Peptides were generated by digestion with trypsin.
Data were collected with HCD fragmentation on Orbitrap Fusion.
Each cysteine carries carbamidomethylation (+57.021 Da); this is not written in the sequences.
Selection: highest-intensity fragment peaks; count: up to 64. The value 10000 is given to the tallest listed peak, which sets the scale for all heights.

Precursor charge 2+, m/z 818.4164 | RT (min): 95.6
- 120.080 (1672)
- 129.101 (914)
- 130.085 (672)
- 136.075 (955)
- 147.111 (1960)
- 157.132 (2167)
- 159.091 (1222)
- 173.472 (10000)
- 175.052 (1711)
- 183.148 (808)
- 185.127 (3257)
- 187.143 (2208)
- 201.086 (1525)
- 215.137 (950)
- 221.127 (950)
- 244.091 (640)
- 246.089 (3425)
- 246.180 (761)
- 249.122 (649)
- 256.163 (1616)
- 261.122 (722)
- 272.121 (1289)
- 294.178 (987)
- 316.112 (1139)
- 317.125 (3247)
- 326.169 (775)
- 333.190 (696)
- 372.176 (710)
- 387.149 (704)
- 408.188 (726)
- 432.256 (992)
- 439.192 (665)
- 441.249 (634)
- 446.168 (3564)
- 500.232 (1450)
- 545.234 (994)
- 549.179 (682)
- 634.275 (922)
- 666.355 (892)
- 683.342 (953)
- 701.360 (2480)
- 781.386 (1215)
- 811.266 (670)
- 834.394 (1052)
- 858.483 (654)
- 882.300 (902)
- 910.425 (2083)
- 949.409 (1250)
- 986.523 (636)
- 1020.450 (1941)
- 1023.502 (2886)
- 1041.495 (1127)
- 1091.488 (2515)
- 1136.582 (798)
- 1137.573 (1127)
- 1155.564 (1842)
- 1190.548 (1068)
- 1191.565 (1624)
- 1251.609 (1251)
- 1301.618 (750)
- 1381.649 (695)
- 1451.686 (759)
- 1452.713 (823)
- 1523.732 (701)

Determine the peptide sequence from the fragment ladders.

The precursor m/z of 818.4164 at charge 2+ translates to a neutral mass of 1634.818 Da.

y-ion ladder, read starting at the C-terminus, from H2O plus a proton (19.018):
y1 147.111: +128.093 = K
y2 246.180: +99.069 = V
y3 432.256: +186.076 = W
y5 666.355: +234.099 = tentatively A + Y, or F + S, or H + P, order unknown
y6 781.386: +115.031 = D
y7 910.425: +129.039 = E
y8 1023.502: +113.077 = L/I
y9 1136.582: +113.080 = L/I
y10 1251.609: +115.027 = D
y12 1451.686: +200.077 = tentatively A + E, order unknown
Intact peptide (MH+) less the final y ion: 184.14 = tentatively A + L/I, order unknown

Beginning at a proton (1.007), read the b ions from the N-terminus:
b2 185.127: +184.120 = tentatively A + L/I, order unknown
b3 256.163: +71.036 = A
b5 500.232: +244.069 = tentatively D + E, or M(+15.99) + P, order unknown

The complement of y 1251.609 lies 129.06 from b 256.163: E

These singly charged ions give only part of the sequence: <gap 184.120>AEDLLED<gap 234.099>WVK. Leu and Ile weigh the same, so both are written L.

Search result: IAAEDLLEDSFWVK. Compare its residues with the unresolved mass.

IA weighs 184.121, for the gap of 184.120.
SF weighs 234.100, for the gap of 234.099.
Calculated mass 1634.819 Da; observed 1634.818 Da.

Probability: 0.99
Peaks accounted for: 185.127 = b(2); 1023.502 = y(8); 157.132 = a(2); 910.425 = y(7); 147.111 = y(1); 120.080 = immonium F; 256.163 = b(3); 500.232 = b(5); 272.121 = AAE internal; 1251.609 = y(10); 159.091 = immonium W; 781.386 = y(6); 316.112 = AED internal; 432.256 = y(3); 129.101 = y(1)-H2O; 666.355 = y(5); 1136.582 = y(9); 246.180 = y(2); 1451.686 = y(12); 387.149 = AAED internal; 130.085 = y(1)-NH3